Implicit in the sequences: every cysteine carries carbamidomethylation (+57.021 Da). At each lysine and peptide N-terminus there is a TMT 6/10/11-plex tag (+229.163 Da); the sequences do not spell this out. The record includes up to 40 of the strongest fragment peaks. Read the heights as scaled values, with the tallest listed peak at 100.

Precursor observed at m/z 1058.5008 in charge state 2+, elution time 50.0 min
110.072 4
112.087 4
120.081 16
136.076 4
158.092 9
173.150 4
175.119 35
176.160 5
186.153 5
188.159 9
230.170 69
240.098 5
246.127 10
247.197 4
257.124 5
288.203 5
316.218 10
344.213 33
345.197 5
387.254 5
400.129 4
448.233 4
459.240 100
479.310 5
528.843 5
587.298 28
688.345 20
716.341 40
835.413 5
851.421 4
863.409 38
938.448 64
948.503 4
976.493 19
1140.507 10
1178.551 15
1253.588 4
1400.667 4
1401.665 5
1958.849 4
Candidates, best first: {"NDQEFISDSFQQCLR": 0.99}
Formula: C87[13C]4H139N24[15N]O31S
Monoisotopic mass: 2114.9894 Da
Matched intensity: 88%
Bonds covered: 11 of 14
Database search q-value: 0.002
Species: Mus musculus
Neutral mass: 2114.987 Da
Assigned peaks:
110.072 4 unassigned
112.087 4 imm(R-17)
120.081 16 imm(F)
136.076 4 unassigned
158.092 9 y1-17
173.150 4 unassigned
175.119 35 y1
176.160 5 unassigned
186.153 5 unassigned
188.159 9 unassigned
230.170 69 cleaved tag
240.098 5 unassigned
246.127 10 unassigned
247.197 4 unassigned
257.124 5 internal QQ
288.203 5 y2
316.218 10 a1
344.213 33 b1
345.197 5 unassigned
387.254 5 unassigned
400.129 4 unassigned
448.233 4 y3
459.240 100 b2
479.310 5 unassigned
528.843 5 unassigned
587.298 28 b3
688.345 20 a4
716.341 40 b4
835.413 5 a5
851.421 4 y6
863.409 38 b5
938.448 64 y7
948.503 4 a6
976.493 19 b6
1140.507 10 y9
1178.551 15 b8
1253.588 4 y10
1400.667 4 y11
1401.665 5 y11 13C
1958.849 4 unassigned

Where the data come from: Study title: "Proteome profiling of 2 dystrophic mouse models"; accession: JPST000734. The biological material was derived from Mus musculus. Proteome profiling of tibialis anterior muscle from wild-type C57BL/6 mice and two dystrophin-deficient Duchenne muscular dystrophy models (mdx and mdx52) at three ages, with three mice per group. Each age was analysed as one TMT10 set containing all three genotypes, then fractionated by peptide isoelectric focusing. Sample conditions: strain: C57BL/6 background; material: tibialis anterior muscle; health: mixed: healthy and Duchenne muscular dystrophy models; time: 16 weeks of age; multiplexed genotypes: wild type, mdx, mdx52 (3 mice each); fraction: IEF fraction 11. The enzyme used for digestion was trypsin. The peptide ions were fragmented by HCD; the mass spectrometer was Q Exactive.